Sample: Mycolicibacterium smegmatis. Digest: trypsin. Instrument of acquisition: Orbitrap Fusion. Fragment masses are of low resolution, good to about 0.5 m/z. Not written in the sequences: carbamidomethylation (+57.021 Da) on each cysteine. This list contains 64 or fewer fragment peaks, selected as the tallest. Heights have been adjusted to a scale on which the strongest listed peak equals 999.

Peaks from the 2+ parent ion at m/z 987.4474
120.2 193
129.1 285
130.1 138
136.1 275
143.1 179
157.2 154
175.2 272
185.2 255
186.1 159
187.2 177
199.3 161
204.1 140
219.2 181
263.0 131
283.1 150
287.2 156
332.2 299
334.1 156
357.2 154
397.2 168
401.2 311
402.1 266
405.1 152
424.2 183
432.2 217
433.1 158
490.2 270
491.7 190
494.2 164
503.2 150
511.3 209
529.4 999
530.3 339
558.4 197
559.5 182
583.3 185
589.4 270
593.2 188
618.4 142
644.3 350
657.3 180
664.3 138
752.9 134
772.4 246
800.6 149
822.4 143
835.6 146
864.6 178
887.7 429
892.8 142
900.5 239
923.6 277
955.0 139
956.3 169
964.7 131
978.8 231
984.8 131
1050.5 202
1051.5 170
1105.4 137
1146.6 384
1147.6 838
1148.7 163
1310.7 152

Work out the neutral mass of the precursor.
1972.880 Da, found by subtracting 1.00728 from the m/z and multiplying the difference by 2.

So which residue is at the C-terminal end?
Lysine, i.e. K.

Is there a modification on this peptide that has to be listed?
No, none.

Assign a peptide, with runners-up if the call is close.
IAFADGSFDYDGADPERK
Certainty: 0.99
Not ruled out: none

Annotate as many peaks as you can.
120.2: imm. F, 129.1: y1-H2O, 136.1: imm. Y, 157.2: a2, 185.2: b2, 332.2: b3, 432.2: y3, 490.2: a5, 511.3: y4-H2O, 529.4: y4, 530.3: y4 isotope, 583.3: y10^2, 644.3: y5 or b7-H2O, 772.4: y7, 887.7: y8, 1050.5: y9, 1051.5: y9 isotope

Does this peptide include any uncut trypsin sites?
After R17; 1 in total.

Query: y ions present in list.
y3, y4, y7, y8, y9 and y10.

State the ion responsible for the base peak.
At m/z 529.4 the ion is y4, which denotes the last 4 residues (PERK), charge 1+.